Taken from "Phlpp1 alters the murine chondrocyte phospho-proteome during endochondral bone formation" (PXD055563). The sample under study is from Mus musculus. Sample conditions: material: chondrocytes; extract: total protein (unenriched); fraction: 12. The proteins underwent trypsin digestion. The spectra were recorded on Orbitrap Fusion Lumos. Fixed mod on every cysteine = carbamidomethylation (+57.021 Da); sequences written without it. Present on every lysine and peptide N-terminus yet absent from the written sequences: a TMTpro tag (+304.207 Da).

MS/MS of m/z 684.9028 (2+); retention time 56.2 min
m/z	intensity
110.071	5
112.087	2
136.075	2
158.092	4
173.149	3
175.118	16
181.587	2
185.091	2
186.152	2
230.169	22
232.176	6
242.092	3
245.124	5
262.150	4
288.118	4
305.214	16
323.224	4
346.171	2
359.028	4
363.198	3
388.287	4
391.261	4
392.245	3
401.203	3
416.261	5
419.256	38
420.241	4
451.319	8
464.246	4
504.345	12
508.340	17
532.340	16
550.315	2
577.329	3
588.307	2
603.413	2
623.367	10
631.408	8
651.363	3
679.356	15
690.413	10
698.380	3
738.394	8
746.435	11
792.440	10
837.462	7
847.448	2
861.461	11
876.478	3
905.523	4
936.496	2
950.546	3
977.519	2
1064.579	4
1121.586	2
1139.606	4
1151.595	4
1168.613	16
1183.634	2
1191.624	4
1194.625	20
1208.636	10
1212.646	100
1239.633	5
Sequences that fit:
#1 NIVDDGK - 0.99
Mods: only the fixed ones | Mass error: +0.3 ppm | Explained intensity: 33% | Bonds covered: 6 of 6 | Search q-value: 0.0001 | Source protein: tRNA (adenine(58)-N(1))-methyltransferase non-catalytic subunit TRM6 (Trmt6, Q8CE96) | Residues: 97-103 | Organism: Mus musculus | Precursor neutral mass: 1367.791 Da | Residues whose order the peaks leave open: none
Ion assignments:
  305.21 cleaved tag
  391.26 a1
  419.26 b1
  451.32 y1
  504.35 a2
  508.34 y2
  532.34 b2
  603.41 a3
  623.37 y3
  631.41 b3
  738.39 y4
  746.44 b4
  837.46 y5
  861.46 b5
  950.55 y6
Probably co-isolated: STGELLTTSR/2 at m/z 684.89, with y1 175.12, y2 262.15, y3 363.20, y4 464.25, b3 550.32, y5 577.33, b4 679.36, y6 690.41, b5 792.44, y8 876.48, b6 905.52, y9 977.52